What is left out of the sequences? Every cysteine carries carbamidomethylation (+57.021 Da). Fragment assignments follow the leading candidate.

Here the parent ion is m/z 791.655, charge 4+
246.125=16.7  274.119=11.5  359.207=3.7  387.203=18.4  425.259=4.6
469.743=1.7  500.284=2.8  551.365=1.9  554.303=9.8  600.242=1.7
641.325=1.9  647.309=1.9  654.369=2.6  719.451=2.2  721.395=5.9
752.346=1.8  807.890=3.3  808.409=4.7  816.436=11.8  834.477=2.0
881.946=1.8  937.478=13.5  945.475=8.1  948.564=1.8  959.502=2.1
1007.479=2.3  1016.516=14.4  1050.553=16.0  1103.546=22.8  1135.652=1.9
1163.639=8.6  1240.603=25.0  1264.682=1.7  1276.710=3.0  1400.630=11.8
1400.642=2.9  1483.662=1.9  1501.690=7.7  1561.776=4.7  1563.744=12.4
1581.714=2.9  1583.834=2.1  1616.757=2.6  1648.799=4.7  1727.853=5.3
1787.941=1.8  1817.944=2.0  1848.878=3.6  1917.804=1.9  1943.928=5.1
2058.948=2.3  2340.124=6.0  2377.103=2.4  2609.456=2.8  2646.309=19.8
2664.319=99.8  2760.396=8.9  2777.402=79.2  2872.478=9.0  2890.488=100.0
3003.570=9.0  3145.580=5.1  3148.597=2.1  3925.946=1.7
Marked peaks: y3 +HLR at 425.26, y4 +E at 554.30, y6 +YV at 816.44, y7 +E at 945.48, y8 +A at 1016.52, y9 +S at 1103.55, y10 +H at 1240.60, y11 +C at 1400.64, y12 +T at 1501.69, y13 2+ +L at 807.89, y14 +L at 1727.85, y16 +SE at 1943.93, y17 +D at 2058.95, y20 +PAL at 2340.12, y23 +PAR at 2664.32, y24 +L at 2777.40, y25 +I at 2890.49, y26 +L at 3003.57, b2 +CL at 274.12, b3 +I at 387.20, b4 +L at 500.28, b12 2+ at 654.37, y12-H2O at 1483.66, y23-H2O at 2646.31, y24-NH3 at 2760.40, y25-H2O at 2872.48, a2 at 246.13, a3 at 359.21
Best candidate: CLILPARPALDSELLTCHSAEYVEHLR (confidence 99%)
Formula: C138H223N39O42S2; Matched intensity: 78%; Cleavages seen: 19 of 26; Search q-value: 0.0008; Neutral mass: 3162.591 Da; Residues whose order the peaks leave open: P5-R7, P8-L10, Y22-V23, H25-R27

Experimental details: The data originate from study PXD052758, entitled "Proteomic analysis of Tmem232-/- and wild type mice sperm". Material from Mus musculus was analysed. Experimental condition: material: sperm from caudal epididymis; time: 8 weeks old; multiplexed genotypes: Tmem232 knockout and wild type. Digestion: trypsin. MS instrument: timsTOF Pro. Charge deconvolution was applied to those fragments whose charge was readable.